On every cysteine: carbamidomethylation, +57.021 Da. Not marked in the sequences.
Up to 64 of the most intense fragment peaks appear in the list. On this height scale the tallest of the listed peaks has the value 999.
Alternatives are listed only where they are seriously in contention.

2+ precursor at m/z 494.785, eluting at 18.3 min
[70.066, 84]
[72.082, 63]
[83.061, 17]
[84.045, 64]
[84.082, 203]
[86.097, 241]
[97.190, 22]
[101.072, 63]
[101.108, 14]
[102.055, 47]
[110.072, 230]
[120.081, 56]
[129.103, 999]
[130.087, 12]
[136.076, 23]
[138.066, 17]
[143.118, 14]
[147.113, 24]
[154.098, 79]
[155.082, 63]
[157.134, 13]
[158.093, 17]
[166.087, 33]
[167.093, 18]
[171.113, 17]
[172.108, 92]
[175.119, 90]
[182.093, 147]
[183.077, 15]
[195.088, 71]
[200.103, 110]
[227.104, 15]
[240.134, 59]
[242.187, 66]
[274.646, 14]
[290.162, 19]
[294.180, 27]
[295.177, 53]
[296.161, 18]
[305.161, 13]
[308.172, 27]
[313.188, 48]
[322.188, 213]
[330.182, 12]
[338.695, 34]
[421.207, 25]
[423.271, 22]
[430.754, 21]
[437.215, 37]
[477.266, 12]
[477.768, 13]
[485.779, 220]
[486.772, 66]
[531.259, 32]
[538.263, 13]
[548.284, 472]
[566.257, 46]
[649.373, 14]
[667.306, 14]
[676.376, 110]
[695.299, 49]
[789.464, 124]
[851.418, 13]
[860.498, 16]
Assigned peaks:
mz,ion
175.12,y1 +R
322.19,y2 +F
548.28,y4 +PE
274.65,y4^2+
676.38,y5 +K
338.70,y5^2+
789.46,y6 +L
860.50,y7 +A
430.75,y7^2+
200.10,b2 +QA
313.19,b3 +L
158.09,y1-17
305.16,y2-17
531.26,y4-17
330.18,y5-17^2+
182.09,b2-18
183.08,b2-17
295.18,b3-18
296.16,b3-17
423.27,b4-18
649.37,b6-18
101.07,a1
172.11,a2
485.78,precursor-18^2+
227.10,int(PE)
242.19,int(LK)
70.07,imm(P)
84.05,imm(E-18)
84.08,imm(K-17)
86.10,imm(L/I)
101.11,imm(K)
102.06,imm(E)
120.08,imm(F)
Sequences that fit:
* QALKPEFR	0.99
Modified residues: none; Bond coverage: 6 of 7; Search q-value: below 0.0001

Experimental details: The protease used was trypsin. Analysis was carried out on Q Exactive HF.